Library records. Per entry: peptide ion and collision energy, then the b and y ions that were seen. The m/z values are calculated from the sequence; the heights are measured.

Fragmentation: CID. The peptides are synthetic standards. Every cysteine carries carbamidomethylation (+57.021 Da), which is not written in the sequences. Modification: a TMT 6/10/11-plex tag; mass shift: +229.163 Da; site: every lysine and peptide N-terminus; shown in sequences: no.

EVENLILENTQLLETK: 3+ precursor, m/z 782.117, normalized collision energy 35
mz 359.213, ab 5, id b1
mz 376.276, ab 100, id y1
mz 458.281, ab 2, id b2
mz 477.323, ab 76, id y2
mz 480.800, ab 5, id y6 2+
mz 531.324, ab 2, id y7 2+
mz 587.324, ab 5, id b3
mz 588.345, ab 29, id y8 2+
mz 606.366, ab 81, id y3
mz 652.867, ab 5, id y9 2+
mz 701.367, ab 32, id b4
mz 709.409, ab 5, id y10 2+
mz 719.450, ab 51, id y4
mz 814.451, ab 34, id b5
mz 832.534, ab 20, id y5
mz 927.535, ab 39, id b6
mz 944.035, ab 2, id y14 2+
mz 960.593, ab 7, id y6
mz 993.570, ab 15, id y15 2+
mz 1040.619, ab 20, id b7
mz 1061.640, ab 2, id y7
mz 1169.661, ab 22, id b8
mz 1175.683, ab 2, id y8
mz 1283.704, ab 7, id b9
mz 1384.752, ab 5, id b10
mz 1512.811, ab 7, id b11
mz 1625.895, ab 2, id b12

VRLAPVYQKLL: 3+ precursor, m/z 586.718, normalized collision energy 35
mz 243.174, ab 16, id b2 2+
mz 245.186, ab 9, id y2
mz 299.716, ab 6, id b3 2+
mz 329.239, ab 6, id b1
mz 335.234, ab 19, id b4 2+
mz 383.760, ab 37, id b5 2+
mz 433.295, ab 59, id b6 2+
mz 447.287, ab 12, id y5 2+
mz 485.340, ab 22, id b2
mz 514.826, ab 47, id b7 2+
mz 545.347, ab 12, id y7 2+
mz 578.856, ab 56, id b8 2+
mz 598.424, ab 3, id b3
mz 602.444, ab 69, id y3
mz 669.461, ab 19, id b4
mz 715.458, ab 6, id y10 2+
mz 730.502, ab 50, id y4
mz 757.485, ab 100, id b9 2+
mz 766.514, ab 3, id b5
mz 814.027, ab 16, id b10 2+
mz 865.582, ab 34, id b6
mz 893.566, ab 41, id y5
mz 992.634, ab 6, id y6
mz 1028.645, ab 16, id b7
mz 1089.687, ab 9, id y7
mz 1156.704, ab 6, id b8

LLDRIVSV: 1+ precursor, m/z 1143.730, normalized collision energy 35
mz 343.254, ab 4, id b1
mz 456.338, ab 10, id b2
mz 571.365, ab 45, id b3
mz 573.372, ab 100, id y5
mz 688.399, ab 5, id y6
mz 727.466, ab 33, id b4
mz 801.483, ab 5, id y7
mz 840.550, ab 8, id b5
mz 939.619, ab 20, id b6
mz 1026.651, ab 32, id b7

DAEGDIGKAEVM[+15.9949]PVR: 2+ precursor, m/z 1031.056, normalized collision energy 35
mz 345.197, ab 10, id b1
mz 371.240, ab 5, id y3
mz 416.234, ab 4, id b2
mz 518.276, ab 2, id y4
mz 545.277, ab 17, id b3
mz 587.844, ab 3, id y8 2+
mz 602.298, ab 7, id b4
mz 616.355, ab 4, id y9 2+
mz 617.344, ab 11, id y5
mz 622.848, ab 1, id b8 2+
mz 658.367, ab 2, id b9 2+
mz 672.897, ab 31, id y10 2+
mz 717.325, ab 100, id b5
mz 722.888, ab 10, id b10 2+
mz 730.411, ab 4, id y11 2+
mz 746.387, ab 3, id y6
mz 758.921, ab 22, id y12 2+
mz 772.422, ab 6, id b11 2+
mz 817.424, ab 8, id y7
mz 823.443, ab 3, id y13 2+
mz 830.409, ab 15, id b6
mz 845.940, ab 7, id b12 2+
mz 858.961, ab 85, id y14 2+
mz 887.431, ab 2, id b7
mz 944.000, ab 16, id b14 2+
mz 1174.682, ab 1, id y8
mz 1231.703, ab 7, id y9
mz 1244.689, ab 12, id b8
mz 1315.726, ab 4, id b9
mz 1344.787, ab 45, id y10
mz 1444.768, ab 24, id b10
mz 1459.814, ab 3, id y11
mz 1516.835, ab 16, id y12
mz 1543.837, ab 10, id b11
mz 1645.878, ab 1, id y13
mz 1690.872, ab 5, id b12
mz 1716.915, ab 7, id y14
mz 1886.993, ab 5, id b14

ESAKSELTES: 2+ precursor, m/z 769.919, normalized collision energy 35
mz 359.213, ab 7, id b1
mz 446.245, ab 3, id b2
mz 481.290, ab 6, id b5 2+
mz 517.282, ab 3, id b3
mz 545.811, ab 47, id b6 2+
mz 602.353, ab 33, id b7 2+
mz 652.877, ab 41, id b8 2+
mz 717.398, ab 100, id b9 2+
mz 874.540, ab 3, id b4
mz 961.572, ab 1, id b5
mz 1022.557, ab 4, id y7
mz 1090.615, ab 4, id b6
mz 1093.594, ab 3, id y8
mz 1180.626, ab 12, id y9
mz 1203.698, ab 3, id b7
mz 1304.746, ab 1, id b8

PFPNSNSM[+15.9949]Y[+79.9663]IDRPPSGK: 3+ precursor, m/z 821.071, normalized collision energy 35
mz 357.721, ab 2, id y5 2+
mz 376.276, ab 6, id y1
mz 433.297, ab 2, id y2
mz 435.772, ab 41, id y6 2+
mz 474.291, ab 11, id b2
mz 493.285, ab 3, id y7 2+
mz 520.329, ab 3, id y3
mz 549.827, ab 1, id y8 2+
mz 617.382, ab 4, id y4
mz 671.342, ab 4, id y9 2+
mz 685.387, ab 6, id b4
mz 714.435, ab 27, id y5
mz 744.860, ab 2, id y10 2+
mz 772.419, ab 16, id b5
mz 788.376, ab 100, id y11 2+
mz 845.397, ab 2, id y12 2+
mz 870.536, ab 3, id y6
mz 874.389, ab 15, id b12 2+
mz 886.462, ab 3, id b6
mz 888.913, ab 3, id y13 2+
mz 922.916, ab 2, id b13 2+
mz 945.935, ab 4, id y14 2+
mz 971.442, ab 2, id b14 2+
mz 973.494, ab 3, id b7
mz 985.563, ab 6, id y7
mz 994.461, ab 11, id y15 2+
mz 1067.995, ab 4, id y16 2+
mz 1098.647, ab 2, id y8
mz 1120.529, ab 7, id b8
mz 1575.744, ab 2, id y11
mz 1591.670, ab 4, id b11

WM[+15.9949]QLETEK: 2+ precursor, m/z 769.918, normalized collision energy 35
mz 376.276, ab 65, id y1
mz 416.250, ab 51, id b1
mz 488.779, ab 1, id y6 2+
mz 505.318, ab 24, id y2
mz 562.297, ab 3, id y7 2+
mz 563.285, ab 21, id b2
mz 606.366, ab 100, id y3
mz 691.344, ab 37, id b3
mz 735.409, ab 48, id y4
mz 804.428, ab 22, id b4
mz 848.493, ab 51, id y5
mz 933.470, ab 43, id b5
mz 976.551, ab 32, id y6
mz 1034.518, ab 9, id b6
mz 1123.587, ab 28, id y7
mz 1163.560, ab 37, id b7

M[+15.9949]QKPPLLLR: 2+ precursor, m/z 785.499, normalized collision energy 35
mz 288.203, ab 4, id y2
mz 377.206, ab 8, id b1
mz 401.287, ab 6, id y3
mz 505.264, ab 5, id b2
mz 533.371, ab 4, id y7 2+
mz 585.359, ab 6, id b6 2+
mz 597.400, ab 7, id y8 2+
mz 611.424, ab 7, id y5
mz 641.901, ab 4, id b7 2+
mz 698.444, ab 14, id b8 2+
mz 708.477, ab 100, id y6
mz 862.522, ab 40, id b3
mz 959.575, ab 2, id b4
mz 1065.735, ab 17, id y7
mz 1169.712, ab 5, id b6
mz 1193.793, ab 18, id y8
mz 1282.796, ab 4, id b7
mz 1395.880, ab 24, id b8

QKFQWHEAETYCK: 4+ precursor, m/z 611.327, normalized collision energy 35
mz 268.657, ab 4, id y2 2+
mz 350.189, ab 3, id y3 2+
mz 358.229, ab 2, id b1
mz 376.276, ab 23, id y1
mz 400.712, ab 2, id y4 2+
mz 422.871, ab 1, id y8 3+
mz 431.781, ab 2, id b3 2+
mz 438.589, ab 13, id b6 3+
mz 481.603, ab 61, id b7 3+
mz 495.810, ab 9, id b4 2+
mz 500.752, ab 1, id y6 2+
mz 505.282, ab 54, id b8 3+
mz 536.306, ab 61, id y2
mz 548.296, ab 80, id b9 3+
mz 565.273, ab 2, id y7 2+
mz 576.607, ab 100, id y11 3+
mz 581.979, ab 60, id b10 3+
mz 588.850, ab 19, id b5 2+
mz 633.803, ab 1, id y8 2+
mz 636.333, ab 15, id b11 3+
mz 657.380, ab 23, id b6 2+
mz 689.677, ab 9, id b12 3+
mz 695.692, ab 3, id y12 3+
mz 699.370, ab 28, id y3
mz 721.901, ab 13, id b7 2+
mz 726.843, ab 1, id y9 2+
mz 757.419, ab 14, id b8 2+
mz 800.417, ab 17, id y4
mz 821.941, ab 21, id b9 2+
mz 862.555, ab 1, id b3
mz 864.406, ab 4, id y11 2+
mz 872.465, ab 10, id b10 2+
mz 929.460, ab 8, id y5
mz 953.996, ab 3, id b11 2+
mz 1000.497, ab 5, id y6

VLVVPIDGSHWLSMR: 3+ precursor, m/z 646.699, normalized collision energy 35
mz 306.159, ab 3, id y2
mz 329.239, ab 10, id b1
mz 393.191, ab 25, id y3
mz 415.211, ab 24, id y6 2+
mz 442.323, ab 21, id b2
mz 458.727, ab 3, id y7 2+
mz 487.237, ab 82, id y8 2+
mz 506.276, ab 45, id y4
mz 541.391, ab 100, id b3
mz 544.751, ab 21, id y9 2+
mz 601.293, ab 10, id y10 2+
mz 623.871, ab 36, id b10 2+
mz 640.460, ab 61, id b4
mz 692.355, ab 69, id y5
mz 699.353, ab 11, id y12 2+
mz 716.911, ab 25, id b11 2+
mz 737.512, ab 4, id b5
mz 748.888, ab 2, id y13 2+
mz 773.453, ab 23, id b12 2+
mz 805.430, ab 3, id y14 2+
mz 816.969, ab 10, id b13 2+
mz 829.414, ab 24, id y6
mz 850.596, ab 9, id b6
mz 882.489, ab 1, id b14 2+
mz 916.446, ab 8, id y7
mz 965.623, ab 35, id b7
mz 973.467, ab 20, id y8
mz 1022.645, ab 5, id b8
mz 1088.494, ab 27, id y9
mz 1109.677, ab 11, id b9
mz 1201.578, ab 5, id y10
mz 1298.631, ab 12, id y11

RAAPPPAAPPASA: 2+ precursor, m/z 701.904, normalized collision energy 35
mz 248.124, ab 1, id y3
mz 345.177, ab 6, id y4
mz 386.271, ab 2, id b1
mz 410.256, ab 2, id b6 2+
mz 442.230, ab 65, id y5
mz 445.774, ab 6, id b7 2+
mz 457.308, ab 2, id b2
mz 481.293, ab 17, id b8 2+
mz 513.267, ab 4, id y6
mz 528.346, ab 15, id b3
mz 529.819, ab 13, id b9 2+
mz 578.345, ab 5, id b10 2+
mz 613.864, ab 15, id b11 2+
mz 625.398, ab 6, id b4
mz 657.380, ab 33, id b12 2+
mz 681.357, ab 14, id y8
mz 722.451, ab 1, id b5
mz 778.409, ab 4, id y9
mz 819.504, ab 1, id b6
mz 875.462, ab 14, id y10
mz 890.541, ab 14, id b7
mz 946.499, ab 2, id y11
mz 961.578, ab 100, id b8
mz 1058.631, ab 2, id b9

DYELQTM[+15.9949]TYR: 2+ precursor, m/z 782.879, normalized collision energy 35
mz 345.197, ab 50, id b1
mz 637.303, ab 100, id b3
mz 878.446, ab 50, id b5
mz 928.456, ab 50, id y7
mz 1220.562, ab 50, id y9

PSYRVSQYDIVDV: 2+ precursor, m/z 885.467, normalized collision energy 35
mz 414.255, ab 2, id b2
mz 524.293, ab 1, id b7 2+
mz 597.312, ab 1, id y10 2+
mz 605.825, ab 2, id b8 2+
mz 663.338, ab 69, id b9 2+
mz 719.880, ab 26, id b10 2+
mz 733.419, ab 1, id b4
mz 769.414, ab 30, id b11 2+
mz 826.928, ab 100, id b12 2+
mz 832.488, ab 3, id b5
mz 1047.578, ab 2, id b7
mz 1325.669, ab 3, id b9
mz 1438.753, ab 2, id b10

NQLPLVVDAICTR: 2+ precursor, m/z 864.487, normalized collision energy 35
mz 344.213, ab 14, id b1
mz 436.197, ab 3, id y3
mz 472.272, ab 50, id b2
mz 549.281, ab 2, id y4
mz 585.356, ab 57, id b3
mz 620.318, ab 84, id y5
mz 682.409, ab 3, id b4
mz 735.345, ab 9, id y6
mz 795.493, ab 13, id b5
mz 834.414, ab 13, id y7
mz 894.561, ab 16, id b6
mz 933.482, ab 7, id y8
mz 993.629, ab 8, id b7
mz 1046.566, ab 3, id y9
mz 1108.656, ab 49, id b8
mz 1143.619, ab 100, id y10
mz 1179.693, ab 5, id b9
mz 1256.703, ab 16, id y11
mz 1292.778, ab 6, id b10
mz 1384.762, ab 7, id y12
mz 1452.808, ab 1, id b11
mz 1553.856, ab 3, id b12